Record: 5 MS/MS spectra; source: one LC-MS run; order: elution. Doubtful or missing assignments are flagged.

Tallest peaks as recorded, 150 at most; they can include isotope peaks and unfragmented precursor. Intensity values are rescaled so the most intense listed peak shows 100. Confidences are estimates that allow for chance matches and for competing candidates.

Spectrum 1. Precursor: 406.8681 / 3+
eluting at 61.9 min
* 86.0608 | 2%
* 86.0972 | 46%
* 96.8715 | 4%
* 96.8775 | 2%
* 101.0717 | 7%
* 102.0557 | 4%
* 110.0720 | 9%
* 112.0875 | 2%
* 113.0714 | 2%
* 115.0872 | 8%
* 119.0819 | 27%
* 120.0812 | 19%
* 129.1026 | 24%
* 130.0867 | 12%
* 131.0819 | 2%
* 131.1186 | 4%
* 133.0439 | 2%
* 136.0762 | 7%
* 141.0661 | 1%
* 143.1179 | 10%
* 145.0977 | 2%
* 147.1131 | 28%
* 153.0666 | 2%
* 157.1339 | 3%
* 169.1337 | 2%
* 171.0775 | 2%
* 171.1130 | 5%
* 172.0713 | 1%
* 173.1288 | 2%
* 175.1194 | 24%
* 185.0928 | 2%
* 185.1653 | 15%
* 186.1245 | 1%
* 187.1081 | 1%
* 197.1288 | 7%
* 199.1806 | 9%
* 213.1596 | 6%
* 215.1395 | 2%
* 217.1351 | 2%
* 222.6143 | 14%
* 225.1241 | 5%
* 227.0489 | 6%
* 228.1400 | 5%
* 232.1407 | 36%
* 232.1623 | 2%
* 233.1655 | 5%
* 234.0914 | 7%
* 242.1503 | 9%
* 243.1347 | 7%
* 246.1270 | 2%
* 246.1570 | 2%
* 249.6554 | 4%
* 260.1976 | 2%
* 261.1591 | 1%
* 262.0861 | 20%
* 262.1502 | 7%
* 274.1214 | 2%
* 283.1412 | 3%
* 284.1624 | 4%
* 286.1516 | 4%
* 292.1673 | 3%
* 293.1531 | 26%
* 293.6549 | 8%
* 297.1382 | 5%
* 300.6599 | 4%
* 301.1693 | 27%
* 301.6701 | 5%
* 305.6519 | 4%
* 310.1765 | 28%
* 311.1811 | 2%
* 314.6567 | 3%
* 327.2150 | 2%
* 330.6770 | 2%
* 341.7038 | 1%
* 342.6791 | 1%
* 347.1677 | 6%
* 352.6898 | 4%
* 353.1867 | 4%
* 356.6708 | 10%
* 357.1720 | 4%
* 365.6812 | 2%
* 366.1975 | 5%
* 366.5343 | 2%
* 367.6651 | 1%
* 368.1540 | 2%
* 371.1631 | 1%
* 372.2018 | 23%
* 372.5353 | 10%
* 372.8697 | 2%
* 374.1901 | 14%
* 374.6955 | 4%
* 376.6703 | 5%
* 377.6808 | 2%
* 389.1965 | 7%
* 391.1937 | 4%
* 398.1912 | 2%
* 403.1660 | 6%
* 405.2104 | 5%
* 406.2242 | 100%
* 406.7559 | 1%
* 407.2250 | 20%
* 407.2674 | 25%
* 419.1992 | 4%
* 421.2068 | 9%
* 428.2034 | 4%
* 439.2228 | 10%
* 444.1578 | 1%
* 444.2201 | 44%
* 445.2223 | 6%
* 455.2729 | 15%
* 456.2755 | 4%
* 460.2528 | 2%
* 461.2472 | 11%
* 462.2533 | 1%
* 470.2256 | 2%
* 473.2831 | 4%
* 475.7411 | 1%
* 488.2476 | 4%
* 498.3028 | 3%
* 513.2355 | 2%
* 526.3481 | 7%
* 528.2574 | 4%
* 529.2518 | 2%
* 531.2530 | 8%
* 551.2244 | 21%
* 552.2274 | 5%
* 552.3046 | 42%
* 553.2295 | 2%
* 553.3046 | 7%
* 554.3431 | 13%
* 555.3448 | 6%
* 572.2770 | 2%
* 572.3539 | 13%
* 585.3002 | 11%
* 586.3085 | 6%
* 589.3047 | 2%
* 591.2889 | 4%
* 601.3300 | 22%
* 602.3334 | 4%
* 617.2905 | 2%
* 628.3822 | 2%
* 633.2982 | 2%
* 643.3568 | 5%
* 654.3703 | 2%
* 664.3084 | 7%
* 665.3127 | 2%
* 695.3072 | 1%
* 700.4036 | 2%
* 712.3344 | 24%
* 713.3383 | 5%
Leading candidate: [+57.0215]-SGNKSPFPDGR [35%]; else SGNK[+57.0215]SPFPDGR [25%]
The fragments leave the site open.
Peak annotations, taking the likeliest candidate: 112.09 R-NH3 immonium, 120.08 F immonium, 175.12 y1, 222.61 b4^2, 232.14 y2, 305.65 b6-H2O^2, 314.66 b6^2, 347.17 y3, 428.20 b8-NH3^2, 444.22 b4, 445.22 b4 iso1, 529.25 y10-NH3^2, 531.25 b5, 591.29 y5

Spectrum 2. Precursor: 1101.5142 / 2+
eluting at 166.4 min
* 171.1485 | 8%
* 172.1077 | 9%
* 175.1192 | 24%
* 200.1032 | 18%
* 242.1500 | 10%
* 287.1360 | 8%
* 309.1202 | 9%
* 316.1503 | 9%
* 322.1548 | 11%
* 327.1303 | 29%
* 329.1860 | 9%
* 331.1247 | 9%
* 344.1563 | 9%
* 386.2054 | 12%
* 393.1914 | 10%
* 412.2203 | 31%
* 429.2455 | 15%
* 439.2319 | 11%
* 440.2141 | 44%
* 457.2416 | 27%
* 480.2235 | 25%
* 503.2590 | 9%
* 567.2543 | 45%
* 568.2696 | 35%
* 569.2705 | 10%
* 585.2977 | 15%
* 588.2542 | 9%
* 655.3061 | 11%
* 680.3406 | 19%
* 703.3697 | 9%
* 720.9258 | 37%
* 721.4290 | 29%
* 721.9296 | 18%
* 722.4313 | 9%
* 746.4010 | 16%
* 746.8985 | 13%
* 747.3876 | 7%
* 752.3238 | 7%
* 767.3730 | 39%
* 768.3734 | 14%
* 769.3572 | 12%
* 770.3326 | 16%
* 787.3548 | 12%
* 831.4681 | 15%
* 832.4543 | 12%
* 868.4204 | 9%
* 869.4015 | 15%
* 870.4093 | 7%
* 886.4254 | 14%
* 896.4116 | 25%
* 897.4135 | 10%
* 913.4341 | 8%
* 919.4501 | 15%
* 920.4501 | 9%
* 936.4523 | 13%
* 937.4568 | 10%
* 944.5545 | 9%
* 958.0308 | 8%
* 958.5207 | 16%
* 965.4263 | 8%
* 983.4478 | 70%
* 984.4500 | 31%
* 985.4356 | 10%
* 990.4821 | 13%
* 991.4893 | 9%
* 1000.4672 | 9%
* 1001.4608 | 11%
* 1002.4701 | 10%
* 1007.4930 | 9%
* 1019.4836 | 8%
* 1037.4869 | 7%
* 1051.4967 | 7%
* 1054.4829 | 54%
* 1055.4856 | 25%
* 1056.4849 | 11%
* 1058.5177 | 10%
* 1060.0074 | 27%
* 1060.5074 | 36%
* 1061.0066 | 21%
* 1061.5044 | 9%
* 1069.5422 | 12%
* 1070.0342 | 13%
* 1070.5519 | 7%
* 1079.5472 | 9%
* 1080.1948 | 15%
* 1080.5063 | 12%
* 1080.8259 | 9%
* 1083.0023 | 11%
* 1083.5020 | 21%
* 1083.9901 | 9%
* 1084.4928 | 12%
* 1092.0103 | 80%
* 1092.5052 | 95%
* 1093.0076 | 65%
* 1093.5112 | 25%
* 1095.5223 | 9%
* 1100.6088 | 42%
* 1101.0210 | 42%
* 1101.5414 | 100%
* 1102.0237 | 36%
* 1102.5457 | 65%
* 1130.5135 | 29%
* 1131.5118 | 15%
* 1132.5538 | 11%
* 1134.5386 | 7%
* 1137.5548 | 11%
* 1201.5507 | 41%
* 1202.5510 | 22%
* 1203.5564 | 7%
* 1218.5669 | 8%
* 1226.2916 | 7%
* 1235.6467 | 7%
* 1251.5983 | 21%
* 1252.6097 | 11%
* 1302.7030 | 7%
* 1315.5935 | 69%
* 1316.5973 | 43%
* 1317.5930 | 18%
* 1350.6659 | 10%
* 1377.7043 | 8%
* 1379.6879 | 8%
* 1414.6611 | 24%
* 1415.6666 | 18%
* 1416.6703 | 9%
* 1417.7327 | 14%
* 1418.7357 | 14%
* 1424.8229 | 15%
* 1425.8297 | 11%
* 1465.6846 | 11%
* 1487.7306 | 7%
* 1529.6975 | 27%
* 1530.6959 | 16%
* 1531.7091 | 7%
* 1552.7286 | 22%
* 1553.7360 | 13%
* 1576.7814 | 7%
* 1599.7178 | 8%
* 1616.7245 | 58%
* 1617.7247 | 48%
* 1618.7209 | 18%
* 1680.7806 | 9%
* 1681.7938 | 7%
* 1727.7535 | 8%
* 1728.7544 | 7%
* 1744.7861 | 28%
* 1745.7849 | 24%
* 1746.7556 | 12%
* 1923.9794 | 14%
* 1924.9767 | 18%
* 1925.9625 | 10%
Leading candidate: QASGLQSDVNFASESLSSAM[+15.9949]R with an M+1 precursor [99%]
Modifications: oxidation on M20 | Formula: C89H145N27O36S | Intensity explained: 62% | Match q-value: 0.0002
Peak annotations: 172.11 a2, 175.12 y1, 200.10 b2, 242.15 internal-LQ, 287.14 b3, 322.15 y2, 327.13 b4-NH3, 331.12 internal-QSD, 344.16 b4, 386.21 internal-SGLQ, 393.19 y3, 429.25 a5, 439.23 b5-H2O, 440.21 b5-NH3, 457.24 b5, 480.22 y4, 503.26 y5-CH4SO, 567.25 y5, 568.27 b6-NH3, 569.27 b6-NH3 iso1, 585.30 b6, 655.31 b7-NH3, 680.34 y6, 703.37 y7-CH4SO, 767.37 y7, 768.37 y7 iso1, 770.33 b8-NH3, 787.35 b8, 868.42 b9-H2O, 869.40 b9-NH3, 870.41 b9-NH3 iso1, 886.43 b9, 896.41 y8, 897.41 y8 iso1, 919.45 y9-CH4SO, 920.45 y9-CH4SO iso1, 965.43 y9-H2O, 983.45 y9, 984.45 y9 iso1, 990.48 y10-CH4SO, 991.49 y10-CH4SO iso1, 1000.47 b10, 1001.46 y19^2, 1054.48 y10, 1055.49 y10 iso1, 1056.48 y10 iso2, 1092.01 prec-H2O^2, 1092.51 prec-H2O^2 iso1, 1093.01 prec-H2O^2 iso2, 1093.51 prec-H2O^2 iso3, 1130.51 b11-NH3, 1131.51 b11-NH3 iso1, 1137.55 y11-CH4SO, 1201.55 y11, 1202.55 y11 iso1, 1203.56 y11 iso2, 1218.57 b12, 1251.60 y12-CH4SO, 1252.61 y12-CH4SO iso1, 1315.59 y12, 1316.60 y12 iso1, 1317.59 y12 iso2, 1350.67 y13-CH4SO, 1414.66 y13, 1415.67 y13 iso1, 1416.67 y13 iso2, 1465.68 y14-CH4SO, 1529.70 y14, 1530.70 y14 iso1, 1531.71 y14 iso2, 1552.73 y15-CH4SO, 1553.74 y15-CH4SO iso1, 1616.72 y15, 1617.72 y15 iso1, 1618.72 y15 iso2, 1680.78 y16-CH4SO, 1681.79 y16-CH4SO iso1, 1727.75 y16-NH3, 1728.75 y16-NH3 iso1, 1744.79 y16, 1745.78 y16 iso1

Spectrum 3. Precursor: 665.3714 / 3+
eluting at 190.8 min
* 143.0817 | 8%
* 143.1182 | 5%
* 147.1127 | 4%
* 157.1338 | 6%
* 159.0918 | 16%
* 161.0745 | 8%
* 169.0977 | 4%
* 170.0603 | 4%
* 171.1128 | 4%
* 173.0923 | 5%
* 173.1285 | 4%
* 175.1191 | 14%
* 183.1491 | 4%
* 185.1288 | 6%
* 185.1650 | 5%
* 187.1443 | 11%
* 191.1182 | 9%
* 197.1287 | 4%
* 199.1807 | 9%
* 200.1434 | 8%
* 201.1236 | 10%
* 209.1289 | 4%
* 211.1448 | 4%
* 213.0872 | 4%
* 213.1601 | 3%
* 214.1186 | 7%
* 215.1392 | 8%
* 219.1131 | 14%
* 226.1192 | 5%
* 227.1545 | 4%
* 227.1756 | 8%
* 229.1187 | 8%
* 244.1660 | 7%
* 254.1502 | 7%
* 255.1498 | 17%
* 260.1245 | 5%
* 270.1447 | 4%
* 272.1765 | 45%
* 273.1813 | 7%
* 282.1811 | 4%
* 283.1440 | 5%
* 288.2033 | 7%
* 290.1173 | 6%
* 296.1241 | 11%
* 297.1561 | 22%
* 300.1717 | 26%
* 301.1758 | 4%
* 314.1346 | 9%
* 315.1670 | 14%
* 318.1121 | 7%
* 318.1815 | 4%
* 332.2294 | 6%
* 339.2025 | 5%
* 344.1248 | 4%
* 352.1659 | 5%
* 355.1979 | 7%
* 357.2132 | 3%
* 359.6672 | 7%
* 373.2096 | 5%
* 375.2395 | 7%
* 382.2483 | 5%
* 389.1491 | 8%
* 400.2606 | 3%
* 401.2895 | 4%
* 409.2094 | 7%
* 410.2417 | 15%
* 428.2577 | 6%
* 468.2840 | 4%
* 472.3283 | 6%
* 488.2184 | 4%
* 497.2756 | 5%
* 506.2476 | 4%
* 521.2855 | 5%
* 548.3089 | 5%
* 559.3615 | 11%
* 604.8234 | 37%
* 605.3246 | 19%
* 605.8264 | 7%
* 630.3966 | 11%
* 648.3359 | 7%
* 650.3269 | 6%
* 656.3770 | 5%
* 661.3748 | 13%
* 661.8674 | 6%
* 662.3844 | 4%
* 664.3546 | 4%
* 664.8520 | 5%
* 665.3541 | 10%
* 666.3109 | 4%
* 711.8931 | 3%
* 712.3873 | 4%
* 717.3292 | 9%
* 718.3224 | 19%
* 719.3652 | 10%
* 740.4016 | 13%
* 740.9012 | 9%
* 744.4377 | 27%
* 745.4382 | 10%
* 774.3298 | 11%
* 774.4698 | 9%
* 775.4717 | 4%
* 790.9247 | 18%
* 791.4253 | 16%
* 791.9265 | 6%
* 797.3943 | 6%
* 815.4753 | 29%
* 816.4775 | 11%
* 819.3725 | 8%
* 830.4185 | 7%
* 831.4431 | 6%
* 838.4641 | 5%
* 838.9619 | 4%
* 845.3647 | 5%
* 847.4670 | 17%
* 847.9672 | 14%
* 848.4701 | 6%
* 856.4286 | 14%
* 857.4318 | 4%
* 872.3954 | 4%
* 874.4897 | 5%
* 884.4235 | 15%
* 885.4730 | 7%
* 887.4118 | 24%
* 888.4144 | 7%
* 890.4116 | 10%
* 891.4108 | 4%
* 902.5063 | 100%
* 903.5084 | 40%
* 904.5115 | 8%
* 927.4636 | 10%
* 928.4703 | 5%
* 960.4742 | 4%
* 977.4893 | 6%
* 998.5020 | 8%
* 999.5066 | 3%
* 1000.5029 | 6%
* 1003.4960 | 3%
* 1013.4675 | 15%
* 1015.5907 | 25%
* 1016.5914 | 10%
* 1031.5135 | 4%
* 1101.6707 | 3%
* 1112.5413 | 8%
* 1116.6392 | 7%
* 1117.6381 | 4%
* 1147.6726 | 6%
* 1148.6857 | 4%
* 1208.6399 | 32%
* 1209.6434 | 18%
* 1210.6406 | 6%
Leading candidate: WLLTGTLPLAAHASADSLR with an M+1 precursor [99%]
Modifications: none | Formula: C90H145N25O26 | Intensity explained: 30% | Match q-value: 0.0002
Peak annotations: 159.09 W immonium, 175.12 y1, 260.12 internal-TGT, 272.18 a2, 273.18 a2 iso1, 282.18 internal-PLA, 288.20 y2, 300.17 b2, 301.18 b2 iso1, 373.21 internal-LTGT, 375.24 y3, 604.82 y12^2, 605.32 y12^2 iso1, 605.83 y12^2 iso2, 648.34 y6, 711.89 y14^2, 719.37 y7, 740.40 y15^2, 740.90 y15^2 iso1, 790.92 y16^2, 791.43 y16^2 iso1, 791.93 y16^2 iso2, 838.46 y17-H2O^2, 838.96 y17-H2O^2 iso1, 847.47 y17^2, 847.97 y17^2 iso1, 848.47 y17^2 iso2, 856.43 y8, 857.43 y8 iso1, 927.46 y9, 928.47 y9 iso1, 998.50 y10, 999.51 y10 iso1, 1208.64 y12, 1209.64 y12 iso1, 1210.64 y12 iso2

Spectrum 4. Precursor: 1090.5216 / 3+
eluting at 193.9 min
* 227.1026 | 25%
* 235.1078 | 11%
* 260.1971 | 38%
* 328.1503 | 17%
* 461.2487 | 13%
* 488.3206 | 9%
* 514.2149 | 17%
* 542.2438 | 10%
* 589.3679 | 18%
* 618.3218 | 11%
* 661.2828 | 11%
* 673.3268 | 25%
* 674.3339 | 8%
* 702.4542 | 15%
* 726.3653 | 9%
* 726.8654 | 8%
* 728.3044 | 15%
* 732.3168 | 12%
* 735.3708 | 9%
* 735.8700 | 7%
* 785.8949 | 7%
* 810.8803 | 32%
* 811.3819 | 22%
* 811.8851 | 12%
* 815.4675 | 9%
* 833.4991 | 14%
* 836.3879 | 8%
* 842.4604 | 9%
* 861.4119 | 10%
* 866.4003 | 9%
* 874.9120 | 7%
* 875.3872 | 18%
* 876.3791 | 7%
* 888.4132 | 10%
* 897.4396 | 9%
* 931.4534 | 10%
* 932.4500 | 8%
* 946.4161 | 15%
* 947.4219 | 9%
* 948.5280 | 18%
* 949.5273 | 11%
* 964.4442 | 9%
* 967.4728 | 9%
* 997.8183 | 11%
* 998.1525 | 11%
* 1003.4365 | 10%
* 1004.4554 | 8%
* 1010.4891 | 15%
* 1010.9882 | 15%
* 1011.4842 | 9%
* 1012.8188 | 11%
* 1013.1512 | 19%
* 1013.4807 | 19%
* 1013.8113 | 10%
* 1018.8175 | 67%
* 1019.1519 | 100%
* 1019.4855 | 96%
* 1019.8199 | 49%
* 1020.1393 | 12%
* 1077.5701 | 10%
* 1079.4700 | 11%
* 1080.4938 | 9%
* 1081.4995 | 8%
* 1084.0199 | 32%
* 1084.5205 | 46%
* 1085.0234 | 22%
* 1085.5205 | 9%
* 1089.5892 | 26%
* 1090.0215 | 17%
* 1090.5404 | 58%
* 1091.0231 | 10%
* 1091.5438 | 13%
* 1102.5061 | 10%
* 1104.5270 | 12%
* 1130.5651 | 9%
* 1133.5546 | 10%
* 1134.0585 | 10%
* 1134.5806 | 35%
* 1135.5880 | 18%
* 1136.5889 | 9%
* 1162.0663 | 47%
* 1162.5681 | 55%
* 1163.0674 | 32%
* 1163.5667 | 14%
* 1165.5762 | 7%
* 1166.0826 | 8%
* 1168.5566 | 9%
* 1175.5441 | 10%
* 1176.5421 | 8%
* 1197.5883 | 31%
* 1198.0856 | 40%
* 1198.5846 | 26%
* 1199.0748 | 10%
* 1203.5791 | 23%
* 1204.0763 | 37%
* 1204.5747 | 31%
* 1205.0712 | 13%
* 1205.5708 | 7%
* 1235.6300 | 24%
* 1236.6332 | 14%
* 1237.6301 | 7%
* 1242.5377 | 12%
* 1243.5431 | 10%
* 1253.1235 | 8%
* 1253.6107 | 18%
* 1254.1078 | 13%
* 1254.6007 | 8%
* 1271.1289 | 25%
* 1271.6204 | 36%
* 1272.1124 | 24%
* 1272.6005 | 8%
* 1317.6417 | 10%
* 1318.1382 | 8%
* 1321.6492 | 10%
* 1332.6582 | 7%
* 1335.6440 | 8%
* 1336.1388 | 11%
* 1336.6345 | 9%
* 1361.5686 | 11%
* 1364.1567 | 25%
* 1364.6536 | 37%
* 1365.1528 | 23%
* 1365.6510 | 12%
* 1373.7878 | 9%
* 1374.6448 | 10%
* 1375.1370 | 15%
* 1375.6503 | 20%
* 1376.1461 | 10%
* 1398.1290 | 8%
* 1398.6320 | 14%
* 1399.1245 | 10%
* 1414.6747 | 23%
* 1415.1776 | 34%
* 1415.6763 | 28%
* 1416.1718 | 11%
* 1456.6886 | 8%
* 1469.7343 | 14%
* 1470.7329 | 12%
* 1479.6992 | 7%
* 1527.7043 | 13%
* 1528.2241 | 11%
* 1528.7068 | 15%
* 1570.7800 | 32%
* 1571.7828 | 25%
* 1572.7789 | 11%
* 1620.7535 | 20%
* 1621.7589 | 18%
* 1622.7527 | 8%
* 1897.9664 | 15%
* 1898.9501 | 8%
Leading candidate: VDPETGEFAGVFSAIQPSDSDM[+15.9949]GGREVVDIK with an M+1 precursor [99%]
Modifications: oxidation on M22 | Formula: C140H218N36O52S | Intensity explained: 53% | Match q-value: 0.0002
Peak annotations: 260.20 y2, 328.15 internal-PET, 514.21 internal-PETGE, 542.24 b5, 661.28 internal-PETGEF, 728.30 b7, 810.88 y15^2, 811.38 y15^2 iso1, 811.89 y15^2 iso2, 866.40 y16-NH3^2, 874.91 y16^2, 875.39 b8, 931.45 y17^2, 946.42 b9, 947.42 b9 iso1, 1003.44 b10, 1010.49 y19^2, 1010.99 y19^2 iso1, 1011.48 y19^2 iso2, 1018.82 y29^3, 1019.15 y29^3 iso1, 1019.49 y29^3 iso2, 1019.82 y29^3 iso3, 1084.02 y20^2, 1084.52 y20^2 iso1, 1085.02 y20^2 iso2, 1085.52 y20^2 iso3, 1102.51 b11, 1133.55 y21^2, 1134.06 y21^2 iso1, 1162.07 y22^2, 1162.57 y22^2 iso1, 1163.07 y22^2 iso2, 1163.57 y22^2 iso3, 1197.59 y23^2, 1198.09 y23^2 iso1, 1198.58 y23^2 iso2, 1271.13 y24^2, 1271.62 y24^2 iso1, 1272.11 y24^2 iso2, 1321.65 y12, 1335.64 y25^2, 1336.14 y25^2 iso1, 1336.63 y25^2 iso2, 1364.16 y26^2, 1364.65 y26^2 iso1, 1365.15 y26^2 iso2, 1365.65 y26^2 iso3, 1398.13 b27^2, 1398.63 b27^2 iso1, 1399.12 b27^2 iso2, 1414.67 y27^2, 1415.18 y27^2 iso1, 1415.68 y27^2 iso2, 1416.17 y27^2 iso3, 1620.75 y15, 1621.76 y15 iso1, 1622.75 y15 iso2

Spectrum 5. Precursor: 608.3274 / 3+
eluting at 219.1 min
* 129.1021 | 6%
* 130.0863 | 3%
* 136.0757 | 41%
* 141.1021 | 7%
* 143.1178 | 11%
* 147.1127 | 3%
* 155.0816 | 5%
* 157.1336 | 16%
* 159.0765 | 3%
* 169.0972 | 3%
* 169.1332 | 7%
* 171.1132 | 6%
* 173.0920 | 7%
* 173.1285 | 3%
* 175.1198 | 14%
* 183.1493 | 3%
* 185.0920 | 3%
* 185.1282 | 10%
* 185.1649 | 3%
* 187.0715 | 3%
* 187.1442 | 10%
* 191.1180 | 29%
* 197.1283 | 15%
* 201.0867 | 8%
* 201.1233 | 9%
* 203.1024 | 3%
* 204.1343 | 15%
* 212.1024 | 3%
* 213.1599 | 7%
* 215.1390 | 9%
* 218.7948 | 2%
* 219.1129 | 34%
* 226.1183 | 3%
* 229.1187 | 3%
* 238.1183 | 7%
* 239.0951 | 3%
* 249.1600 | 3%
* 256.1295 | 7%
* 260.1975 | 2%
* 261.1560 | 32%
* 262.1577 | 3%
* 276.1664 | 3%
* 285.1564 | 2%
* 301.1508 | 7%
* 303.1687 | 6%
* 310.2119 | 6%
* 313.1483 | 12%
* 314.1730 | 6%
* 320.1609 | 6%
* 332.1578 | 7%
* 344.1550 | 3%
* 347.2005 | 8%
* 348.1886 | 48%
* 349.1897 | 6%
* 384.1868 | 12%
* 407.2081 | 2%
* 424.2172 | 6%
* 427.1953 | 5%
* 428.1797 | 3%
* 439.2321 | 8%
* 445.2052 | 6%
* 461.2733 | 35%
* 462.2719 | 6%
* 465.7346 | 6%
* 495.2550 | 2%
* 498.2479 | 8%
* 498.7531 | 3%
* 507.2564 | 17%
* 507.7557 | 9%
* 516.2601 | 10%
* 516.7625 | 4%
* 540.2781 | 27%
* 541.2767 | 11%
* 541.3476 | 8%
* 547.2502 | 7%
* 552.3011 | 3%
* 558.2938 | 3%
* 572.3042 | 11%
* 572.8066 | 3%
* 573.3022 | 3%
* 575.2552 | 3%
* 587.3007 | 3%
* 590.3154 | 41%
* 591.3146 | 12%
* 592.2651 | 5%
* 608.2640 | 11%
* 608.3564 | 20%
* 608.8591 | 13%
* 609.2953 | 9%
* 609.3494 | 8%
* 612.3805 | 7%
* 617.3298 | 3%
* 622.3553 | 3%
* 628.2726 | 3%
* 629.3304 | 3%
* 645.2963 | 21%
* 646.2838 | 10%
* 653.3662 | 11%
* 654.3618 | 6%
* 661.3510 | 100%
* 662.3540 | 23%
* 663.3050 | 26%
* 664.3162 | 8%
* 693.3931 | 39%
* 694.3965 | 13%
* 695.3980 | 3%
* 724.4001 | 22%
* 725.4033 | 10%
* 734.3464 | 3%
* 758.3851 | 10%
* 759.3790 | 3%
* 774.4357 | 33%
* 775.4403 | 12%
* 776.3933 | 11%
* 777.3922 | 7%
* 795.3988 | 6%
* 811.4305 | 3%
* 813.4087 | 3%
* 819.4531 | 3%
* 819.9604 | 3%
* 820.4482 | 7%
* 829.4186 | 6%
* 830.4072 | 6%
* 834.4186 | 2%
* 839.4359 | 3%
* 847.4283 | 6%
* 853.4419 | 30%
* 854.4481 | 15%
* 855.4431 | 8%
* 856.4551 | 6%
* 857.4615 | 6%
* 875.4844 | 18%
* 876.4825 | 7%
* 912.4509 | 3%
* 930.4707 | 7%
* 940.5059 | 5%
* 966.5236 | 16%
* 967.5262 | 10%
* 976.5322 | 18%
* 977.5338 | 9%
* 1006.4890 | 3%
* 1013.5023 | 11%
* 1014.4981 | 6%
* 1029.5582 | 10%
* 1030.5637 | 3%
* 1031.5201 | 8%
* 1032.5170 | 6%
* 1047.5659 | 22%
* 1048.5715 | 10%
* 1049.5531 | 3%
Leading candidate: unidentified

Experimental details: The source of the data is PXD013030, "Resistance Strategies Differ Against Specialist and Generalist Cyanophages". Sample conditions: organism: Synechococcus; treatment: cyanophage infection. Digestion protease: trypsin. Fragment spectra were generated by HCD and measured on Q Exactive.